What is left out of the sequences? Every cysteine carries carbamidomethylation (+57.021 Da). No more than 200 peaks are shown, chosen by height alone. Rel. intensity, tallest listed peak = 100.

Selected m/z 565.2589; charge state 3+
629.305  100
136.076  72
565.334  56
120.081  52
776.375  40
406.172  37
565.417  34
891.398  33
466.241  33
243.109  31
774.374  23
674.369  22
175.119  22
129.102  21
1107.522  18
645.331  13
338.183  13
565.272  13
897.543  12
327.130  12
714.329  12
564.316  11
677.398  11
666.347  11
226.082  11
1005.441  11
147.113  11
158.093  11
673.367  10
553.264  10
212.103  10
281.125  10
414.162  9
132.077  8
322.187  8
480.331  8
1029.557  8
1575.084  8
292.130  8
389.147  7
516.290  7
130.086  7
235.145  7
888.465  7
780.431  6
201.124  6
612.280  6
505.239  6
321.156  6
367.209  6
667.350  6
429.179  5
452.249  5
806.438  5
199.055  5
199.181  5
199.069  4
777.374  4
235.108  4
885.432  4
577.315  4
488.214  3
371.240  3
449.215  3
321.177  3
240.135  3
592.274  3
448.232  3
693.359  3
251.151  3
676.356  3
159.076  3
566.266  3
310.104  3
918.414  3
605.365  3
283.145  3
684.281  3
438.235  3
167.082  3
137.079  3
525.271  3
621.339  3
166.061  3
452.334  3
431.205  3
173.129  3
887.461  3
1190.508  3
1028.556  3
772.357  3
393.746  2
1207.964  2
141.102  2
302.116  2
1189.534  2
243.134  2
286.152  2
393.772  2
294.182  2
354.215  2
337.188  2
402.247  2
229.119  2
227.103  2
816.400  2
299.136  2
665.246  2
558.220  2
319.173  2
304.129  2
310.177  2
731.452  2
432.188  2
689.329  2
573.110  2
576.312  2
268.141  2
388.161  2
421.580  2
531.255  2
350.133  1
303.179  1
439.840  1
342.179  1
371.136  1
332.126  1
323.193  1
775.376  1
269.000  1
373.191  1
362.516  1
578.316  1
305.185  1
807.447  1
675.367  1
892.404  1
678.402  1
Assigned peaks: y1 +R (175.119), y2 +Y (338.183), y3 +Q (466.241), y4 +Y (629.305), y5 +F (776.375), y6 +D (891.398), y7 +N (1005.441), y9 +SP (1189.534), b2 +NQ (243.109), b3 +Y (406.172), b4 +V (505.239), b5 +S (592.274), b6 +P (689.329), y1-NH3 (158.093), y2-NH3 (321.156), y3-H2O (448.232), y3-NH3 (449.215), y4-NH3 (612.280), b2-NH3 (226.082), b3-H2O (388.161), b3-NH3 (389.147), b4-NH3 (488.214), int(PN) (212.103), int(SPN-H2O) (281.125), int(QY) (292.130), int(SPN) (299.136), int(PND) (327.130), int(SPND) (414.162), imm F (120.081), imm Y (136.076), imm Y isotope (137.079), y5 isotope (777.374), y6 isotope (892.404)
Proposed peptides: {"NQYVSPNDFYQYR": "99%"}
Elemental formula: C77H104N20O24
Mass error: +1.0 ppm
Matched intensity: 50%
Protein match: Uncharacterized protein (FUT82_14265, A0A0B7GWS4)
Protein positions: 282-294
Residues the ladder does not order: N1-Q2

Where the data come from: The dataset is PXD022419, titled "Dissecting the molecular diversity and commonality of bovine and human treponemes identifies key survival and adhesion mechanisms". Recorded for this sample: organism: Treponema phagedenis; material: cell pellet. The proteins were cleaved with trypsin. Mass spectrometer used: Q Exactive.